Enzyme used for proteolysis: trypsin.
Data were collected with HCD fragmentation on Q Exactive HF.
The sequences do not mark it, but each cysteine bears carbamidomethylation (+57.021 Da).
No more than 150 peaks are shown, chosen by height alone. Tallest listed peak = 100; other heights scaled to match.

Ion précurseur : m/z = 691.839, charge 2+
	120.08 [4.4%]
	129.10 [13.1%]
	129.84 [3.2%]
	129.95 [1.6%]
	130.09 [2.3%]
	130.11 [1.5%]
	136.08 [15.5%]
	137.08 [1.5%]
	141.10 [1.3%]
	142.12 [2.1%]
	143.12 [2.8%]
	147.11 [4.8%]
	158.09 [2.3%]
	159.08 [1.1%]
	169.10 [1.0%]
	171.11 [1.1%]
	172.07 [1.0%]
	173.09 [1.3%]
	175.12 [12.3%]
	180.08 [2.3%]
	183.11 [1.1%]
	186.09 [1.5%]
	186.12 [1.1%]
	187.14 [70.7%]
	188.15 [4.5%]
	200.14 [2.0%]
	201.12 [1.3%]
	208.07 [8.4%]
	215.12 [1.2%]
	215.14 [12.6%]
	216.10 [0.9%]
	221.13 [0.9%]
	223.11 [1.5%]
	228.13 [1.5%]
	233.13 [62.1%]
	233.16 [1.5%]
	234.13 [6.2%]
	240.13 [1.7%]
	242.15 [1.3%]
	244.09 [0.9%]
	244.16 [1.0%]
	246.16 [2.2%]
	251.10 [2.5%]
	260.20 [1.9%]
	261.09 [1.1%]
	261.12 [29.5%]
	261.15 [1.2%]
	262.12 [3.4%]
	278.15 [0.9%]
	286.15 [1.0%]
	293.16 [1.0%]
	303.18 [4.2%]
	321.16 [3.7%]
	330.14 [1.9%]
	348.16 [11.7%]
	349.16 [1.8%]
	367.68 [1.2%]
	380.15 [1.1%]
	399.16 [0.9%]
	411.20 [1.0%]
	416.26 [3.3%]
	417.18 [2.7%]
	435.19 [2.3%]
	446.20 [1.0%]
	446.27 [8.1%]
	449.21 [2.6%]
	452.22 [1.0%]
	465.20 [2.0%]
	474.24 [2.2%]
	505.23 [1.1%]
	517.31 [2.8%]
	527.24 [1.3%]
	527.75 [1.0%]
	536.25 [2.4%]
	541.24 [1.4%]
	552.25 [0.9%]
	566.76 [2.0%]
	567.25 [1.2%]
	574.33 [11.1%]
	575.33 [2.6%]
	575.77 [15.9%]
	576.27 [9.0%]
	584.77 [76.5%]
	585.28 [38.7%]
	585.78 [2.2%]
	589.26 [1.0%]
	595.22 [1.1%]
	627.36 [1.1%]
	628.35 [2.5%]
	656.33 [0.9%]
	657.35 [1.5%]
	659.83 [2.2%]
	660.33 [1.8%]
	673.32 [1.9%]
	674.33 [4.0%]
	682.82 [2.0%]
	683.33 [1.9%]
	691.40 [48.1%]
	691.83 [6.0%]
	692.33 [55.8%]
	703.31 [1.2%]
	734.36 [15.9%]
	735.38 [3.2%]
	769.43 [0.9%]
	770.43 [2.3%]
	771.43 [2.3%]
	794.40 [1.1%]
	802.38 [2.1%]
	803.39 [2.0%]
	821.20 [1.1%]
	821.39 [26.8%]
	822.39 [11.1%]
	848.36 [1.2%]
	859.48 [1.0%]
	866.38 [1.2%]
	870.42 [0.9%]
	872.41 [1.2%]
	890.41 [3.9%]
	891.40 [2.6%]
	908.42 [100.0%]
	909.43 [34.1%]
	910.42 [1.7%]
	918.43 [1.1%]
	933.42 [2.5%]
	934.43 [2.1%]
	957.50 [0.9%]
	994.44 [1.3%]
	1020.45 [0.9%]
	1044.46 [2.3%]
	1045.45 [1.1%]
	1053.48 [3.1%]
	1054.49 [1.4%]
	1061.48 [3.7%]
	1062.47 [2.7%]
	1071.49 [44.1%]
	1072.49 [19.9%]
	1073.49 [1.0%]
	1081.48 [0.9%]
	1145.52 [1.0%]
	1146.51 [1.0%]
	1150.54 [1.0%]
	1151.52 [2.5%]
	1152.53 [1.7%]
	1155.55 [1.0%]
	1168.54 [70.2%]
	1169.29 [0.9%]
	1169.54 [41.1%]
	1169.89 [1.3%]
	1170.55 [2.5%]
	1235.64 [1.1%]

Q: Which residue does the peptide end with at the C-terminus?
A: That is arginine (R).

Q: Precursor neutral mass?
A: (m/z − 1.00728) × 2 = 1381.663 Da.

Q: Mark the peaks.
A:
ion	m/z
y1	175.12
y2	303.18
y3	416.26
y4	517.31
y5	574.33
y6	734.36
y6²⁺	367.68
y7	821.39
y7²⁺	411.20
y8	908.42
y9	1071.49
y9²⁺	536.25
y10	1168.54
y10²⁺	584.77
b2	215.14
b8	866.38
y1-NH3	158.09
y2-NH3	286.15
y8-H2O	890.41
y8-NH3²⁺	446.20
y9-H2O	1053.48
y9-H2O²⁺	527.24
y10-H2O	1150.54
y10-NH3	1151.52
y10-H2O²⁺	575.77
b8-H2O	848.36
a2	187.14
internal-GT	159.08
internal-YS-CO	223.11
internal-PY-CO	233.13
internal-IQ	242.15
internal-YS	251.10
internal-PY	261.12
internal-PYS-H2O	330.14
internal-PYS	348.16
internal-PYSS	435.19
internal-PYSSC	595.22
imm Y	136.08
imm Y+i	137.08
a2+i	188.15
internal-PY-CO+i	234.13
internal-PYS+i	349.16
y5+i	575.33
y10-H2O²⁺+i	576.27
y10²⁺+i	585.28
y10²⁺+2i	585.78
y7+i	822.39
y8+i	909.43
y9+i	1072.49
y9+2i	1073.49
y10-NH3+i	1152.53
y10+i	1169.54
y10+2i	1170.55

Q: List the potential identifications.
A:
1) TIPYSSCGTIQR (99%)

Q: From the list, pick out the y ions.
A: y1, y2, y3, y4, y5, y6, y7, y8, y9 and y10.

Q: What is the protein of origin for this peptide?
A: Scavenger receptor cysteine-rich domain-containing protein DMBT1 (DMBT1, Q4A3R3), residues 918 to 929 (shared; other genes: 15).